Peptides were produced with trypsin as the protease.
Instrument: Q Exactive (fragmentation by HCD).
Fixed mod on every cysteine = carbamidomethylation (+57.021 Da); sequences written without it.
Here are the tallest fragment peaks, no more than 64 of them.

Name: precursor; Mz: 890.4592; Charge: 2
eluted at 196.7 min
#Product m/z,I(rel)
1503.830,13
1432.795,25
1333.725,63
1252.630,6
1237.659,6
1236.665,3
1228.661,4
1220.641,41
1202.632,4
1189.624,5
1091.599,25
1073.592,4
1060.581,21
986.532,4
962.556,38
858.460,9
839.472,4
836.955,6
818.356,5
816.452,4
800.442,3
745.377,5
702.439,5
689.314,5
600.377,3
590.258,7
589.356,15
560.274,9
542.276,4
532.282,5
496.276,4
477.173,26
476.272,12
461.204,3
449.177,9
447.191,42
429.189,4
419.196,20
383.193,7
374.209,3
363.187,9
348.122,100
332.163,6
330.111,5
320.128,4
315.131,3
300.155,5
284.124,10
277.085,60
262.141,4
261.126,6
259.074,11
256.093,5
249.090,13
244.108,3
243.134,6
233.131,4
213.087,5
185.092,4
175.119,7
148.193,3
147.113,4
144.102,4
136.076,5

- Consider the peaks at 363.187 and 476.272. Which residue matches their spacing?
  The gap equals 113.085 and corresponds to leucine or isoleucine (L/I), which has a residue mass of 113.084.

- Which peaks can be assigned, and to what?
  348.122 is b3, 1333.725 is y11, 277.085 is b2, 447.191 is b4, 1220.641 is y10, 962.556 is y8, 1432.795 is y12, 1091.599 is y9, 419.196 is a4, 589.356 is y5, 1503.830 is y13, 249.090 is a2, 476.272 is y4, 259.074 is b2-H2O, 284.124 is b3-CH4SO, 560.274 is b5, 363.187 is y3, 858.460 is precursor-CH4SO++, 383.193 is b4-CH4SO, 261.126 is int. PY, 243.134 is int. LE, 330.111 is b3-H2O, 136.076 is imm(Y), 532.282 is a5, 689.314 is b6, 300.155 is int. EAV, 702.439 is y6, 213.087 is b2-CH4SO, 818.356 is b7, 1202.632 is y10-H2O, 1073.592 is y9-H2O, 320.128 is a3, 496.276 is b5-CH4SO, 262.141 is y2, 147.113 is y1, 600.377 is int. PYILL, 374.209 is int. PYI

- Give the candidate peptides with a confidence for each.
  M[Oxidation]EAVLEEPYILLTDK
Reliability: almost certain, 99%
Also possible: -

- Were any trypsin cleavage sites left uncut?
  The peptide contains none.

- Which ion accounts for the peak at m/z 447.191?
  m/z 447.191 is identified as b4, representing the first 4 residues (MEAV), charge 1+.